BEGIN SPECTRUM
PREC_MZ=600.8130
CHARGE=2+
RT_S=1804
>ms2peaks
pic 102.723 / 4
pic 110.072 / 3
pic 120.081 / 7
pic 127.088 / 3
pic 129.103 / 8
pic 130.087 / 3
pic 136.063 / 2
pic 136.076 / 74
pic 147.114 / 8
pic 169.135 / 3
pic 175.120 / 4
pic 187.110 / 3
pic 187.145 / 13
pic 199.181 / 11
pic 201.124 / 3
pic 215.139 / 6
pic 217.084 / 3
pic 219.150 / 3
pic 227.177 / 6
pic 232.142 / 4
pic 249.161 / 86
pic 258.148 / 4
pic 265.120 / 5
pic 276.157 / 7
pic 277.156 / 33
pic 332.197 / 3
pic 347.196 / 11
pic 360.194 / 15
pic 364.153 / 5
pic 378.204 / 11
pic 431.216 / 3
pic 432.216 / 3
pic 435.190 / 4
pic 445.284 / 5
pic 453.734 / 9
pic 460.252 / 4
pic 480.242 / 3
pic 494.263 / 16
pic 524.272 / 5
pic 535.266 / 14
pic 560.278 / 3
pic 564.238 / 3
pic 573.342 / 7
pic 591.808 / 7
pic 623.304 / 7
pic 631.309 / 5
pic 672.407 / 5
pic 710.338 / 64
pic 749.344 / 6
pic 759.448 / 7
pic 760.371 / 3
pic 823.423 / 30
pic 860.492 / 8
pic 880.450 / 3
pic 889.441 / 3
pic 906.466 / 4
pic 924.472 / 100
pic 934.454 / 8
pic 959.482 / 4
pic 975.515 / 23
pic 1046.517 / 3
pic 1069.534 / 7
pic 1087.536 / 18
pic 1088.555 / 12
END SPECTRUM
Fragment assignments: 147.11 y(1) +K; 276.16 y(2) +E; 347.20 y(3) +A; 494.26 y(4) +F; 623.30 y(5) +E; 710.34 y(6) +S; 823.42 y(7) +I; 924.47 y(8) +T; 1087.54 y(9) +Y; 277.16 b(2) +LY; 378.20 b(3) +T; 129.10 y(1)-H2O; 130.09 y(1)-NH3; 258.15 y(2)-H2O; 906.47 y(8)-H2O; 453.73 y(8)-H2O 2+; 1069.53 y(9)-H2O; 535.27 y(9)-H2O 2+; 360.19 b(3)-H2O; 249.16 a(2); 591.81 p-H2O 2+; 187.15 internal-TI-CO; 201.12 internal-IS; 215.14 internal-TI; 217.08 internal-SE; 265.12 internal-YT; 364.15 internal-SEF; 431.22 internal-TISE; 435.19 internal-SEFA; 120.08 imm F; 136.08 imm Y
Best candidate: LYTISEFAEK
Certainty: 99%
Mods: none
Monoisotopic mass: 1199.6074 Da
Error: +3.4 ppm
Cleavages seen: 9 of 9
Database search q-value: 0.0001
Probable co-eluting peptide: LLDTSVIIDGR (2+), giving 175.12 y(1); 227.18 b(2); 232.14 y(2); 460.25 y(4); 573.34 y(5); 672.41 y(6); 860.49 y(8); 975.52 y(9)

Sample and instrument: Taxon: Desulfofundulus sp. TPOSR. Sample conditions: strain: TPOSR (DSM 110707); genome: GCF_011393055.1; material: cells; treatment: lactate (20 mM) as electron donor; time: mid-exponential phase. Digestion of the proteins employed trypsin. Precursors were fragmented using HCD; instrument: Orbitrap Exploris 480.